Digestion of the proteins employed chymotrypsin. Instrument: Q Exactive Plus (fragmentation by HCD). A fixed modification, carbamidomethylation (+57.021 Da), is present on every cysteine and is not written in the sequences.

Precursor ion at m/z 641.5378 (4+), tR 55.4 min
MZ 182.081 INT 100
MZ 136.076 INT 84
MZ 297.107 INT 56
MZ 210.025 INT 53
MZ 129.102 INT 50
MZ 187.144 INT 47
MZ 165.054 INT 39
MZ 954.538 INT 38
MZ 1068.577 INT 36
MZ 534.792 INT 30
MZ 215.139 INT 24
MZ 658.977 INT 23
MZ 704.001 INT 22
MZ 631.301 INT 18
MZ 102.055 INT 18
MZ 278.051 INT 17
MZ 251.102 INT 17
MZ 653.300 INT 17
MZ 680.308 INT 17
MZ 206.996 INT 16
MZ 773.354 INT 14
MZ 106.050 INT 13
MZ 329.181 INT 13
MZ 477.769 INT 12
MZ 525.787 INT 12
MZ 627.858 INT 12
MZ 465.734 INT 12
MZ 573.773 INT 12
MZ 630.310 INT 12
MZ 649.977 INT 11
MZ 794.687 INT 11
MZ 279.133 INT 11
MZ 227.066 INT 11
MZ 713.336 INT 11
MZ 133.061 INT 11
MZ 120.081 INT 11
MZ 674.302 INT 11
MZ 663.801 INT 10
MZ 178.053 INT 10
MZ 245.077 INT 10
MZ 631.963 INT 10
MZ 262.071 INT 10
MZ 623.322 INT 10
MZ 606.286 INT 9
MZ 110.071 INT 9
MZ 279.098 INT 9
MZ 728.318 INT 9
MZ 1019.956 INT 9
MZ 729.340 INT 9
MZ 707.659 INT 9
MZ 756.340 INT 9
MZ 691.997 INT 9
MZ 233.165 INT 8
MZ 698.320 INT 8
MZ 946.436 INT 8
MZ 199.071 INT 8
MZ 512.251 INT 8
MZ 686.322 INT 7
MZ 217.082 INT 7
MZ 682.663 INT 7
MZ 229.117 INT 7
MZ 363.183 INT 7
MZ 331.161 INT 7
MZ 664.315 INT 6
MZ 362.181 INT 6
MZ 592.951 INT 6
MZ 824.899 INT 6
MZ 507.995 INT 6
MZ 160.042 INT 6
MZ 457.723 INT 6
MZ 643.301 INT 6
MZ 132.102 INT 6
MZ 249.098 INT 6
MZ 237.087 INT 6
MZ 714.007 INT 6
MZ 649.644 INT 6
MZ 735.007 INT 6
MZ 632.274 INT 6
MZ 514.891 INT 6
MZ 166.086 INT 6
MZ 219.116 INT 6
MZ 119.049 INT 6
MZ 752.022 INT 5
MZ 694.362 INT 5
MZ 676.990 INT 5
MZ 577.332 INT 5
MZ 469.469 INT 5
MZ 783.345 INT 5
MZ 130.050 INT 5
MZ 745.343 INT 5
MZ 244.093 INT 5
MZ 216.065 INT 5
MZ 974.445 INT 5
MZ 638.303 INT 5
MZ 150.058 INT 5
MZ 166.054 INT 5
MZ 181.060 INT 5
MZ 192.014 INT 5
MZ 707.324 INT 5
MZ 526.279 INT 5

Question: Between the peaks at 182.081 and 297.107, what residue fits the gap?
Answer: Difference 115.026, in line with aspartate (D) (residue mass 115.027).

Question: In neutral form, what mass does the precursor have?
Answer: Taking the proton mass 1.00728 off the m/z and then multiplying by 4 gives 2562.122 Da.

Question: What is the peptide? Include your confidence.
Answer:
1. KSDQSRLDSELKNM[Oxidation]QDM[Oxidation]VEDY (confidence 99%)

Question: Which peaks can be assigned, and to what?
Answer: 102.055 immonium E, 136.076 immonium Y, 166.086 b3^2+, 182.081 y1, 279.098 y2-H2O, 297.107 y2, 331.161 b3, 465.734 b8^2+, 573.773 b10^2+, 592.951 b15^3+, 630.310 b11^2+, 631.301 b16^3+, 680.308 b17^3+, 694.362 b12^2+, 713.336 b18^3+, 756.340 b19^3+, 783.345 y19^3+, 794.687 b20^3+, 824.899 b14^2+, 946.436 b16^2+, 1019.956 b17^2+

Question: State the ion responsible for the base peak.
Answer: At m/z 182.081 the ion is y1, which denotes the last residue (Y), charge 1+.

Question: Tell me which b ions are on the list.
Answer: b3, b8, b10, b11, b12, b14, b15, b16, b17, b18, b19 and b20.

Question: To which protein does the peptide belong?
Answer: Keratin, type II cytoskeletal 1 (KRT1, P04264), residues 246 to 266.

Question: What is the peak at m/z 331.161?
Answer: It is b3 at m/z 331.161: the first 3 residues (KSD), charge 1+.